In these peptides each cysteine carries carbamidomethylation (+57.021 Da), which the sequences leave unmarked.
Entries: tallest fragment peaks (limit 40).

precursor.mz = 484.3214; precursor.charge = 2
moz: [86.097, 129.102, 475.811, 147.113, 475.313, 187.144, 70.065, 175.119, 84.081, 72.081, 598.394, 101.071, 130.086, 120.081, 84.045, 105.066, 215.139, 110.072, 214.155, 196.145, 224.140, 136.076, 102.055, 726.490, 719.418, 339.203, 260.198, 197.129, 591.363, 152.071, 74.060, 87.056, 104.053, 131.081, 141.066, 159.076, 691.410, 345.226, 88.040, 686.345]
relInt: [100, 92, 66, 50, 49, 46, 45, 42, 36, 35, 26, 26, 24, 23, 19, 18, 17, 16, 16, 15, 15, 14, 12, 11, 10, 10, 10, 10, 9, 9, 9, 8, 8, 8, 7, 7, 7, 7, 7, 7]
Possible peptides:
1. QLKPGLAIK, probability 99%
Modifications: none
Monoisotopic mass: 966.6226 Da
Error: +5.8 ppm
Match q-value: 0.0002
Measured neutral mass: 966.628 Da
Residues the ladder does not order: Q1-L2, P4-A7
Peak annotations: 70.07 [imm P], 84.05 [imm Q-NH3], 84.08 [imm K-NH3], 86.10 [imm L/I], 101.07 [a1], 129.10 [y1-H2O], 130.09 [y1-NH3], 147.11 [y1], 214.16 [a2], 224.14 [b2-H2O], 260.20 [y2], 339.20 [internal PGLA], 475.31 [prec-H2O(2+)], 475.81 [prec-NH3(2+)], 598.39 [y6], 691.41 [b7-NH3], 726.49 [y7]

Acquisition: Sample organism: Mus musculus. Sample conditions: material: brain tryptic digest; dose: 100 ng peptide injected. Cleaved with trypsin. MS instrument: Q Exactive | fragmentation: HCD.